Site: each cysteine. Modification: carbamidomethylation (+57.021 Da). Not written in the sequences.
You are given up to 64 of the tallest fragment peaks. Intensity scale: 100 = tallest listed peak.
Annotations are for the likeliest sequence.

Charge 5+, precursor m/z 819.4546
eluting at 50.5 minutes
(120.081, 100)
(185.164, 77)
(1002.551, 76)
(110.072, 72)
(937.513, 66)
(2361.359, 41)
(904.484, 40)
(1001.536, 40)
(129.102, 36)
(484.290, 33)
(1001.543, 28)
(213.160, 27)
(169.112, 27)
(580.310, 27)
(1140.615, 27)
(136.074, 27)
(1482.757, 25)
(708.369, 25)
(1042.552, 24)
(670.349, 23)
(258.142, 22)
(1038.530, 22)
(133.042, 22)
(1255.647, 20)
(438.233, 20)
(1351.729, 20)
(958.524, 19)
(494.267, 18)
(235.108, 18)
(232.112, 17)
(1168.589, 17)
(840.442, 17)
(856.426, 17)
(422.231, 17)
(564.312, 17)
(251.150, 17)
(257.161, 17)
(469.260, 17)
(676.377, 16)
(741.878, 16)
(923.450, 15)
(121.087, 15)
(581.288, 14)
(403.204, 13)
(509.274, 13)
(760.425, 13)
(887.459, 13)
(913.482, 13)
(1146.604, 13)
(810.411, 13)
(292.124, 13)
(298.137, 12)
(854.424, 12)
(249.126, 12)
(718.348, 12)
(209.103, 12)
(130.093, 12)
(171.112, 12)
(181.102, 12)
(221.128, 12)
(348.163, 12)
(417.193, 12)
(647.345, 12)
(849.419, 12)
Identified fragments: 110.072 imm(H), 120.081 imm(F), 129.102 y1-H2O, 133.042 imm(C(cam)), 258.142 y5-H2O++, 469.260 y9++, 484.290 b4, 564.312 b5-NH3, 670.349 y6, 741.878 y14++, 904.484 y25+++, 937.513 y9, 1168.589 y11-NH3, 1482.757 y14, 2361.359 b21
First choice: LRVDPVNFKLLSHCLLVTLAAHLPAEFTPAVHASLDK
ID confidence: tentative, 60%
Neutral mass: 4092.237 Da

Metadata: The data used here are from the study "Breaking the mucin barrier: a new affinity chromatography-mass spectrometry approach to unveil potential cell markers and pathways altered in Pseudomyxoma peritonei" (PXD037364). The study covers Homo sapiens and Trypanosoma cruzi cruzi. The study develops an affinity chromatography protocol to deplete glycoproteins, albumin and immunoglobulins from mucinous pseudomyxoma peritonei tumours so that their proteome can be measured. Soft and hard mucin samples from low- and high-grade tumours were compared with control appendix and normal colon tissue by SWATH label-free quantification. For digestion, trypsin was used. Instrument for these spectra: TripleTOF 6600.